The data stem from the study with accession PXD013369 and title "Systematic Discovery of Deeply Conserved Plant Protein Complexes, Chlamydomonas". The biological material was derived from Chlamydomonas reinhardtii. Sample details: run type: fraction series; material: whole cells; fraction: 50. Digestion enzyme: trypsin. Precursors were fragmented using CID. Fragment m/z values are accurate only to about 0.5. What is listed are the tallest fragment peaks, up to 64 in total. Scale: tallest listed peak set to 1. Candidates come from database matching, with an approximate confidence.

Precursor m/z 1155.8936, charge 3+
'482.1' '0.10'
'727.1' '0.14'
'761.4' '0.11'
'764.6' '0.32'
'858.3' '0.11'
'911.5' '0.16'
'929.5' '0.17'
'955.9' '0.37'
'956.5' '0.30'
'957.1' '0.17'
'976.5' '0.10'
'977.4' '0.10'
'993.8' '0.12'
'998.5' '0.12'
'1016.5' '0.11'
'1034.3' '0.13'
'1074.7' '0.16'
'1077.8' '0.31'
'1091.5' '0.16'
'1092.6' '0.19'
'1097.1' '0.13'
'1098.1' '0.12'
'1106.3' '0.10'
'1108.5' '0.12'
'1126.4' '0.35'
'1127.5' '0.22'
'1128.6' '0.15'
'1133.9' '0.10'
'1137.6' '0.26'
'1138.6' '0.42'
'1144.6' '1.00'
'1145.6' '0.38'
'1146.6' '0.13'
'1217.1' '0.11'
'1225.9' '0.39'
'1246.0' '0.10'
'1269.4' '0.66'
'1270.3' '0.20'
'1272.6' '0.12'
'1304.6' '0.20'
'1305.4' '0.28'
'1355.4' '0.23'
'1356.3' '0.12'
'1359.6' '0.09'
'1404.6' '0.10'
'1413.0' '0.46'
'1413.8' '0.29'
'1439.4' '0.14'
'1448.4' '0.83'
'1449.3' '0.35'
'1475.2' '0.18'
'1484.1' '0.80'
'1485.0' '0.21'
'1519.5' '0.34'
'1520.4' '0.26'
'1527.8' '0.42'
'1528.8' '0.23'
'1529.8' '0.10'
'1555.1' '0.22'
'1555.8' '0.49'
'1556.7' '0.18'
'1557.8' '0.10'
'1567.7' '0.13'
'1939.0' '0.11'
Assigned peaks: y(8) at 761.4, y(10) +SQ at 976.5, y(13) +QPA at 1272.6, y(14) +S at 1359.6, y(16) +PA at 1527.8, y(16)++ at 764.6, y(20)++ at 955.9, y(21)++ +R at 1034.3, y(22)++ +S at 1077.8, y(25)++ +QPA at 1225.9, y(26)++ +S at 1269.4, y(27)++ +A at 1304.6, y(28)++ +T at 1355.4, y(29)++ +D at 1413.0, y(30)++ +A at 1448.4, y(31)++ +A at 1484.1, y(32)++ +A at 1519.5, y(33)++ +A at 1555.1, b(11) at 858.3, b(12) +A at 929.5, b(13) +S at 1016.5, b(18) at 1555.8, b(22) at 1939.0, b(28)++ at 1246.0, b(35)++ at 1567.7, y(30)-H2O++ at 1439.4, b(12)-H2O at 911.5, b(13)-H2O at 998.5, y(12) or b(14) at 1144.6, y(16) 13C at 1528.8, b(18) 13C at 1556.7
Top candidate: SAGAAAAAADTASQPASRPASQPASQPASQAASQAASR
ID confidence: confident, 99%
Other contenders: none found
Precursor error: -1.1 ppm | Explained intensity: 60% | Backbone bonds with an ion: 18 of 37 | Species: Chlamydomonas reinhardtii | Stretches of unproven order: S1-A5, Q14-A16, P19-Q22, P23-A24, Q26-A28, S29-Q30, A31-A35, A36-R38